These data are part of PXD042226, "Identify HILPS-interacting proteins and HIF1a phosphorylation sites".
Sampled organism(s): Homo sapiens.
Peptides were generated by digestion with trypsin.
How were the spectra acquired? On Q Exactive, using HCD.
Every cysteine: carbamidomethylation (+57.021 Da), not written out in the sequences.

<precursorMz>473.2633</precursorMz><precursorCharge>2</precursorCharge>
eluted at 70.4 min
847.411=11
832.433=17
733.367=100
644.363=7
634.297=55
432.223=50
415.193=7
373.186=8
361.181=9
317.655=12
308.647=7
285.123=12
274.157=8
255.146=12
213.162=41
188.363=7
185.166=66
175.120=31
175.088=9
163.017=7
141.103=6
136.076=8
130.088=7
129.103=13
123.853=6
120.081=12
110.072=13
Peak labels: 175.120 is y1, 361.181 is y3, 432.223 is y4, 634.297 is y5, 317.655 is y5²⁺, 733.367 is y6, 832.433 is y7, 213.162 is b2, 415.193 is y4-NH3, 308.647 is y5-H2O²⁺, 185.166 is a2, 373.186 is VW(+15.99)A internal
Candidate: LVVW(+15.99)AADR
Chance of being right: 0.90
Modifications: oxidation on W4
Formula: C43H68N12O12
Theoretical neutral mass: 944.5080 Da
Mass error: +4.3 ppm
Explained intensity: 74%
Cleavages seen: 6 of 7
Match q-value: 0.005
Source protein: Methylcrotonoyl-CoA carboxylase subunit alpha, mitochondrial (MCCC1, Q96RQ3)
Protein's organism: Homo sapiens
Stretches of unproven order: A6-D7